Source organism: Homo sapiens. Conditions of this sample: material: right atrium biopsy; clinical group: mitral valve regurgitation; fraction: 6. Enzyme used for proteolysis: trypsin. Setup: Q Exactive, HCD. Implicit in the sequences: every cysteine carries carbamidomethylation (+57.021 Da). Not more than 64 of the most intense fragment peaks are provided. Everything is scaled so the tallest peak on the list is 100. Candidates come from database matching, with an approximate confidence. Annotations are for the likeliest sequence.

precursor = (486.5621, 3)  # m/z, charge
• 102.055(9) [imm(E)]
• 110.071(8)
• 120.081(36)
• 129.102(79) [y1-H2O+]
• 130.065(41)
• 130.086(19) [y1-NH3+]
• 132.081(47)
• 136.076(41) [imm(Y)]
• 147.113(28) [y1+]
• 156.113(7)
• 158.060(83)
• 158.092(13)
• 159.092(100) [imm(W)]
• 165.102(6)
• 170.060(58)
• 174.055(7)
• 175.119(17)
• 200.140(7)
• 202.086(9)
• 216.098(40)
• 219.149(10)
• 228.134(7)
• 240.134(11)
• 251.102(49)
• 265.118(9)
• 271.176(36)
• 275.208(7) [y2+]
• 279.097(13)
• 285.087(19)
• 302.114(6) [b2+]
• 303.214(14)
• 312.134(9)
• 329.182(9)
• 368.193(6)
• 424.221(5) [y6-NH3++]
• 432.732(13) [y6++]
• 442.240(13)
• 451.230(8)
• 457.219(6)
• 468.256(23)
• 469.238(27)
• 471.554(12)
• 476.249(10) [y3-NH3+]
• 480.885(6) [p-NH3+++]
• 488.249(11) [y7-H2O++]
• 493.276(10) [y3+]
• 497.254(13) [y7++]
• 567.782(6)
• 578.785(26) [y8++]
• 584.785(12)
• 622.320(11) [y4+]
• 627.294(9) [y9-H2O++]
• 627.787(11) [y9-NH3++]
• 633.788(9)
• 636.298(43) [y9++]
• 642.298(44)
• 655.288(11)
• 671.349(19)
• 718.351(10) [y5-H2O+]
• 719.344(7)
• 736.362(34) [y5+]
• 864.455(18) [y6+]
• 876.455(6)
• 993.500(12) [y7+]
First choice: WDYEKNEW[Dioxidation]KK (confidence 90%)
Modifications: dioxidation on W8
Molecular formula: C67H92N16O21
Theoretical neutral mass: 1456.6623 Da
Precursor error: +1.5 ppm
Matched intensity: 41%
Bonds covered: 9 of 9
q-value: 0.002
Protein match: Cytochrome c oxidase subunit 4 isoform 1, mitochondrial (COX4I1, P13073)
Location: 160-169
Order not shown by the fragments: none